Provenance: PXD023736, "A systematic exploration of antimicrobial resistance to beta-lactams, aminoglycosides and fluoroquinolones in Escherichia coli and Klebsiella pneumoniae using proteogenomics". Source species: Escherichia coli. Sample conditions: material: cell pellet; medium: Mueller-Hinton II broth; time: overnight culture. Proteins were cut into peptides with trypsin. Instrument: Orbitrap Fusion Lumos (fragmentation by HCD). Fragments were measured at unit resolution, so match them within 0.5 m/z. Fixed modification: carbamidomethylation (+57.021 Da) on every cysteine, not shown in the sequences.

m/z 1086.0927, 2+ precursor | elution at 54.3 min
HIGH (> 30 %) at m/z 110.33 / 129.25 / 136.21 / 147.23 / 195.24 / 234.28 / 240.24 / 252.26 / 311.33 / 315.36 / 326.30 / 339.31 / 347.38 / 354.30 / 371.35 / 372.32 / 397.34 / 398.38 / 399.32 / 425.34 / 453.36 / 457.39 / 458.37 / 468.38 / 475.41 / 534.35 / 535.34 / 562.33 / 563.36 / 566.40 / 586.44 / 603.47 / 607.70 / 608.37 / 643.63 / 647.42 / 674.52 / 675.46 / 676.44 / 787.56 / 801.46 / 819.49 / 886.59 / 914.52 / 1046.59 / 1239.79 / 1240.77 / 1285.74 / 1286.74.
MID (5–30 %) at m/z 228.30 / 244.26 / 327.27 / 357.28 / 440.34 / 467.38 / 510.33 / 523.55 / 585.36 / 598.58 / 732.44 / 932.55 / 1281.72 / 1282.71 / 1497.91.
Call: HGGFYLGSIGGPAAVLAQQSIK (0.90)
Elemental formula: C99H155N27O28 | Calculated mass: 2170.1535 Da | Error: +8.0 ppm | Share of listed intensity explained: 58% | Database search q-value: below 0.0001 | Protein match: Fumarate hydratase class I, anaerobic (fumB, P14407) | Residues: 477-498 | Organism: Escherichia coli
Annotation:
399.32,b_4
195.24,b_2
562.33,b_5
675.46,b_6
674.52,y_6
534.35,a_5
787.56,y_7
129.25,y_1-H2O
252.26,b_3
643.63,b_14^2
647.42,a_6
136.21,imm(Y)
147.23,y_1
347.38,y_3
603.47,y_5
819.49,b_8
1285.74,b_14
1239.79,y_13
801.46,b_8-H2O
563.36,b_5 13C
1046.59,b_11
475.41,y_4
676.44,b_6 13C
1286.74,b_14 13C
886.59,y_8
914.52,b_9-H2O
234.28,b_3-H2O
1240.77,y_13 13C
732.44,b_7
585.36,y_5-H2O
932.55,b_9
1497.91,b_16